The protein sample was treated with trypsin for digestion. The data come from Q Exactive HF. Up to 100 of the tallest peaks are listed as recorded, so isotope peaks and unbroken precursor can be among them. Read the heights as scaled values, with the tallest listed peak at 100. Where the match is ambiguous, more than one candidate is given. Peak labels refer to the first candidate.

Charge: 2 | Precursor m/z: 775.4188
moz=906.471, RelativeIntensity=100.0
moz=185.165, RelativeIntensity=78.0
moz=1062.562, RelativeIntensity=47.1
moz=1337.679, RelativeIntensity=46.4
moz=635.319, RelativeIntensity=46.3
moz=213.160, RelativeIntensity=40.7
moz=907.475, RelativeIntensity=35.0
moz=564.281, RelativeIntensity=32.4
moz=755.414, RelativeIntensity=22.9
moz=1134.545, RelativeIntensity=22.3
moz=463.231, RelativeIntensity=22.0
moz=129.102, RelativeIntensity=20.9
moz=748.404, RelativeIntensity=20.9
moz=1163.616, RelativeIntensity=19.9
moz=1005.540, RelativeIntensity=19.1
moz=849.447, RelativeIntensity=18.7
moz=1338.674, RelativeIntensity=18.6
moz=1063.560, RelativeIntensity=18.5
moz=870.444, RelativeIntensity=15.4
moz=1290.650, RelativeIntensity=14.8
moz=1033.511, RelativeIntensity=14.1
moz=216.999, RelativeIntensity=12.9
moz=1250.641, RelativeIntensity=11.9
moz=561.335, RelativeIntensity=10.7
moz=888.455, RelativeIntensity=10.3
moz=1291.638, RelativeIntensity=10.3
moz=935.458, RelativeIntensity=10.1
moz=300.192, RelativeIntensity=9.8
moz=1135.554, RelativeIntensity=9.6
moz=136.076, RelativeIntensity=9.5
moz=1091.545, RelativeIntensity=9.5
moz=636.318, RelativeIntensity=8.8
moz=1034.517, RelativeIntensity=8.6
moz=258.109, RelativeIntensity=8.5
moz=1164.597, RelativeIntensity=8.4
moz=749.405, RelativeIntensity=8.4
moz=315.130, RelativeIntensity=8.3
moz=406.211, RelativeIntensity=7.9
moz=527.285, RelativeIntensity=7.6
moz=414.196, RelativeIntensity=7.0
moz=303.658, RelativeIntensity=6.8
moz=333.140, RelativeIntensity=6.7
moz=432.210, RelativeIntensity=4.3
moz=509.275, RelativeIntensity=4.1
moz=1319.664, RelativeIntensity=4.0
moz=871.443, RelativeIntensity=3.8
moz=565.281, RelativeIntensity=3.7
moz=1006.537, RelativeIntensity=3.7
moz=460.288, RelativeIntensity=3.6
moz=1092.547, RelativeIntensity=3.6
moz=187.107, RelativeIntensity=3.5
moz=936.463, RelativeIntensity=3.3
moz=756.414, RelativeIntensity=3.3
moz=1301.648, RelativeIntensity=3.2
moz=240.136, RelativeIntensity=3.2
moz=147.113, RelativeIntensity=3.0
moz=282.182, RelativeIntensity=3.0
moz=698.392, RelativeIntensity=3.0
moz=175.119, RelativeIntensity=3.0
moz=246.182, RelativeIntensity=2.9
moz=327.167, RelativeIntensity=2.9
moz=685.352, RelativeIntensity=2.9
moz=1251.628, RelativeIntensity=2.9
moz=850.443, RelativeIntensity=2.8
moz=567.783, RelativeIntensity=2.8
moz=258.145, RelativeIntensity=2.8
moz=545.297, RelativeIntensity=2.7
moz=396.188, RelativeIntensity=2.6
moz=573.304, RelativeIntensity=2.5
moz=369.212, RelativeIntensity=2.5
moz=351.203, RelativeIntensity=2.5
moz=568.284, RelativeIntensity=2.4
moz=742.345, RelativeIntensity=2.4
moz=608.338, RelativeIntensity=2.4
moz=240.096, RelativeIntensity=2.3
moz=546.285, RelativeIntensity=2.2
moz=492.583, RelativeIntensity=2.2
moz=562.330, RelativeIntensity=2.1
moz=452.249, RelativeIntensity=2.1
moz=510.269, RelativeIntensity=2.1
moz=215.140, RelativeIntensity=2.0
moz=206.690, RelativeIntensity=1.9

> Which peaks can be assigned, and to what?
[(147.113, "y1+ +K"), (246.182, "y2+ +V"), (406.211, "y3+ +C(cam)"), (463.231, "y4+ +G"), (564.281, "y5+ +T"), (635.319, "y6+ +A"), (748.404, "y7+ +I"), (849.447, "y8+ +T"), (906.471, "y9+ +G"), (1005.540, "y10+ +V"), (1062.562, "y11+ +G"), (1163.616, "y12+ +T"), (1250.641, "y13+ +S"), (1337.679, "y14+ +S"), (213.160, "b2+ +LV"), (300.192, "b3+ +S"), (545.297, "b6+ +STG"), (129.102, "y1-H2O+"), (888.455, "y9-H2O+"), (573.304, "y12-H2O++"), (1319.664, "y14-H2O+"), (282.182, "b3-H2O+"), (369.212, "b4-H2O+"), (527.285, "b6-H2O+"), (185.165, "a2+"), (187.107, "internal VS"), (215.140, "internal TI"), (240.136, "internal TGV-H2O"), (258.145, "internal TGV"), (333.140, "internal SSTG"), (565.281, "y5+ isotope"), (636.318, "y6+ isotope"), (749.405, "y7+ isotope"), (850.443, "y8+ isotope"), (907.475, "y9+ isotope"), (1006.537, "y10+ isotope"), (1063.560, "y11+ isotope"), (1338.674, "y14+ isotope")]

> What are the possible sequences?
LVSSTGVGTIATGC(cam)VK (confidence 99%)

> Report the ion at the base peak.
Peak m/z 906.471 -> y9+: the last 9 residues (GTIATGCVK), charge 1+.

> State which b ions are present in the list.
b2, b3 and b6.